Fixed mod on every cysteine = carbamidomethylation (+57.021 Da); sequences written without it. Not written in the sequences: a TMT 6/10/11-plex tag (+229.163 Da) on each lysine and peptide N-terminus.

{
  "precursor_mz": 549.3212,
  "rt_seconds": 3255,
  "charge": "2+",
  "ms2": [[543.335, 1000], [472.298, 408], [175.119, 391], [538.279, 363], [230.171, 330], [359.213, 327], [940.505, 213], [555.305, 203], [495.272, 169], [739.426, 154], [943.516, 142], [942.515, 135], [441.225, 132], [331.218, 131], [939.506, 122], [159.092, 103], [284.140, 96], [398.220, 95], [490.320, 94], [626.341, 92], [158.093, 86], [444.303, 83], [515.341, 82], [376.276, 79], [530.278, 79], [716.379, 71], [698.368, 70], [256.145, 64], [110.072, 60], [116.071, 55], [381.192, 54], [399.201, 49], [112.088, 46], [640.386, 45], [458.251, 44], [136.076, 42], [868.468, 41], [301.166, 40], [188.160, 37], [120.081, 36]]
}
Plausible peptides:
* ELAPPWR	0.99
Chemical formula: C49[13C]4H81N12[15N]O12
Calculated monoisotopic mass: 1096.6232 Da
Error: +4.2 ppm
Backbone bonds with an ion: 5 of 6
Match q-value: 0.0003
Neutral mass: 1096.628 Da
Stretches of unproven order: P5-W6
Interpreted peaks: y1 (175.119), y3 (458.251), y4 (555.305), y5 (626.341), y6 (739.426), b1 (359.213), b2 (472.298), b3 (543.335), b4 (640.386), y1-17 (158.093), y3-17 (441.225), y4-17 (538.279), a1 (331.218), a2 (444.303), a3 (515.341), PW-28 internal (256.145), PW internal (284.140), PPW internal (381.192), imm. R-17 (112.088), imm. W (159.092), whole tag (230.171)

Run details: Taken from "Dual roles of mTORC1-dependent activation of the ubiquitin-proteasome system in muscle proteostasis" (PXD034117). Derived from Mus musculus. Conditions of this sample: material: skeletal muscle. The protein sample was treated with trypsin for digestion. Data acquired on Q Exactive HF.